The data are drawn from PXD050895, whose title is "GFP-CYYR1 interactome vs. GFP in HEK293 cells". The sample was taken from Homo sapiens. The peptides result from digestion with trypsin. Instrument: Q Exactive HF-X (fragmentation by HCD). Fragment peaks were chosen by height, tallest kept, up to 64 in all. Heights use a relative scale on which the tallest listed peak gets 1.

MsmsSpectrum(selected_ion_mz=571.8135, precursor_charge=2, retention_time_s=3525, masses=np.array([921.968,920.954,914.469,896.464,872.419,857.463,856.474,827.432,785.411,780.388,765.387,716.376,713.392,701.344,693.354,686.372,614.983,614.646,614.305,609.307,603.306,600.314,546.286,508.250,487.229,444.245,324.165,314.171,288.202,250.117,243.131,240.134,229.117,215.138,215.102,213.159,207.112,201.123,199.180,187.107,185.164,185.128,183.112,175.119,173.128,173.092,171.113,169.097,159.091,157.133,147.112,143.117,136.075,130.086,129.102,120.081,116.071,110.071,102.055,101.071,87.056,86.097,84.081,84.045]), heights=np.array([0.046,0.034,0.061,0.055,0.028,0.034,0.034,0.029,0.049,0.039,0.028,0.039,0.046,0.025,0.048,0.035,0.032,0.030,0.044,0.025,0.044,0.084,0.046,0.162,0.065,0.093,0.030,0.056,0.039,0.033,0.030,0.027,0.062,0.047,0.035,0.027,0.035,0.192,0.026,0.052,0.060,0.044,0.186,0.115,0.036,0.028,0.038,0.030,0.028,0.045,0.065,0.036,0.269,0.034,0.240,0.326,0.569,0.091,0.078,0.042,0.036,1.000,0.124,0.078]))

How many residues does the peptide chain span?
10 amino acid residues.

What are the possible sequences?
{"VSHYIINSLP": "confident"}

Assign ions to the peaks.
imm L/I (86.097); y1+ (116.071); imm Y (136.075); int(SL) (201.123); int(SL-H2O) (183.112); imm H (110.071); b5+ (600.314); b4+ (487.229); b8+ (914.469); b8-H2O+ (896.464); b2+ (187.107); b6+ (713.392); int(SL-CO) (173.128); imm N (87.056); b3+ (324.165); b2-H2O+ (169.097); b7+ (827.432)

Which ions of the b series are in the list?
b2, b3, b4, b5, b6, b7 and b8.

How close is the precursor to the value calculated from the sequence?
A theoretical m/z of 571.8139 puts the error at -0.6 ppm.